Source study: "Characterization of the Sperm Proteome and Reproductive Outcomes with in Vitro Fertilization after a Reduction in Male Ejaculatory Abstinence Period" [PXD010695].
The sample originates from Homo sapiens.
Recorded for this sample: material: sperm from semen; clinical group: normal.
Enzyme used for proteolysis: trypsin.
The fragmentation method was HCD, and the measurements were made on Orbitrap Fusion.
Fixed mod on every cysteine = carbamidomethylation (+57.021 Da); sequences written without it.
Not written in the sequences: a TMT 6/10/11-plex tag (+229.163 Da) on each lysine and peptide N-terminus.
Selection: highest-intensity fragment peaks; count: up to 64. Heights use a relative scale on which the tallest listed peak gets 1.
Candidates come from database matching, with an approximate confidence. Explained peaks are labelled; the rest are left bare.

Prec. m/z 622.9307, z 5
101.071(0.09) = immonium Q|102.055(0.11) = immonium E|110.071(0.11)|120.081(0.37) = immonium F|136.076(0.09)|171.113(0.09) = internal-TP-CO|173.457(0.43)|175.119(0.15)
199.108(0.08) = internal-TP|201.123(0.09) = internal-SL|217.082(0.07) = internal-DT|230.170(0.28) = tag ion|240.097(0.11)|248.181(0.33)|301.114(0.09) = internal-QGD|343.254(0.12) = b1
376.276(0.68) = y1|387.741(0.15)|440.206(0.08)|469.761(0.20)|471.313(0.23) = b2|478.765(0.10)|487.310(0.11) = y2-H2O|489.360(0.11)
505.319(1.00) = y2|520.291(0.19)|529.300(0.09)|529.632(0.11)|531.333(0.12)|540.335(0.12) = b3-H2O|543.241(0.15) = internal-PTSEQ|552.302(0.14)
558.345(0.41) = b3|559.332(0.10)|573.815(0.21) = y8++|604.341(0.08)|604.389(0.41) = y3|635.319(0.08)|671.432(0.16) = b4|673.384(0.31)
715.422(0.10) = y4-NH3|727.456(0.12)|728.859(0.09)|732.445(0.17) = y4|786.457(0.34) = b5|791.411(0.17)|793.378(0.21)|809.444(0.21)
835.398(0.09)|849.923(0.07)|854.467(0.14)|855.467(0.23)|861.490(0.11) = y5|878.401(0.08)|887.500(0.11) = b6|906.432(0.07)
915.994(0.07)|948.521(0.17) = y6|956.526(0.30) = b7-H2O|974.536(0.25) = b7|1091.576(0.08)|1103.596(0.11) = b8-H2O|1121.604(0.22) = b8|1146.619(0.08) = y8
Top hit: LQSLDTSFLEQGDVTTPTSEQVEK, probability 0.99
Calculated monoisotopic mass: 3109.6072 Da
Error: +3.2 ppm
Protein match: Mevalonate kinase (MVK, Q03426)
Protein positions: 67-90
Protein's organism: Homo sapiens
Neutral mass: 3109.617 Da